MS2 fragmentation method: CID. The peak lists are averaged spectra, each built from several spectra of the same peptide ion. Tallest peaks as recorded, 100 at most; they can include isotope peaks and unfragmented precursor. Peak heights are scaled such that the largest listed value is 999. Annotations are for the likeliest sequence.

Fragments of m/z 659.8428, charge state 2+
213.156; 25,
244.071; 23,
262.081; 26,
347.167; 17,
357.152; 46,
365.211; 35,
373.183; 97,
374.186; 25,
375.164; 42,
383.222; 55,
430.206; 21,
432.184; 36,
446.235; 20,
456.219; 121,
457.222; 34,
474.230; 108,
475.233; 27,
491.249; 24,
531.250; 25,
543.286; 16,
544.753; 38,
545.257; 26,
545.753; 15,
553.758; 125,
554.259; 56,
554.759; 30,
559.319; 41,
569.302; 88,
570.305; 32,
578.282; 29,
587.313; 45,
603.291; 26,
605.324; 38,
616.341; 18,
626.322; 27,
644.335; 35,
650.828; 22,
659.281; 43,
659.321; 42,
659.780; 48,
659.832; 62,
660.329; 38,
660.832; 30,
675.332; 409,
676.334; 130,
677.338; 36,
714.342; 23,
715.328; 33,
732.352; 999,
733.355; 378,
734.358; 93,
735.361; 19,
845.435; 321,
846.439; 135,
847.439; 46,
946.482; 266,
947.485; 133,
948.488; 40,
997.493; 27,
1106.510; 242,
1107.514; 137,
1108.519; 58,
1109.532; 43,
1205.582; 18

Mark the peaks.
491.249  y4
578.282  y5 +S
675.332  y6 +P
732.352  y7 +G
845.435  y8 +I
946.482  y9 +T
1106.510  y10 +C[+57.0215]
553.758  y10^2
1205.582  y11 +V
603.291  y11^2
213.156  b2 +IV
373.183  b3 +C[+57.0215]
474.230  b4 +T
587.313  b5 +I
644.335  b6 +G
714.342  y7-H2O
715.328  y7-NH3
544.753  y10-H2O^2
456.219  b4-H2O
569.302  b5-H2O
626.322  b6-H2O
446.235  a4
559.319  a5
616.341  a6
650.828  precursor-H2O^2
659.832  precursor^2
244.071  internal-C[+57.0215]T-H2O
262.081  internal-C[+57.0215]T
357.152  internal-C[+57.0215]TI-H2O
375.164  internal-C[+57.0215]TI
432.184  internal-C[+57.0215]TIG
374.186  b3 M+1
457.222  b4-H2O M+1
475.233  b4 M+1
545.257  y10-H2O^2 M+1
545.753  y10-H2O^2 M+2
554.259  y10^2 M+1
554.759  y10^2 M+2
570.305  b5-H2O M+1
660.329  precursor^2 M+1
660.832  precursor^2 M+2
676.334  y6 M+1
677.338  y6 M+2
733.355  y7 M+1
734.358  y7 M+2
735.361  y7 M+3
846.439  y8 M+1
847.439  y8 M+2
947.485  y9 M+1
948.488  y9 M+2
1107.514  y10 M+1
1108.519  y10 M+2
1109.532  y10 M+3

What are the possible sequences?
IVC[+57.0215]TIGPSTNTR
Posterior probability: 0.99

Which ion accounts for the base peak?
The peak at m/z 732.352 is y7: the last 7 residues (GPSTNTR), charge 1+.

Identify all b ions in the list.
b2, b3, b4, b5 and b6.

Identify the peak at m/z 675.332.
m/z 675.332 is labelled y6, which refers to the last 6 residues (PSTNTR), charge 1+.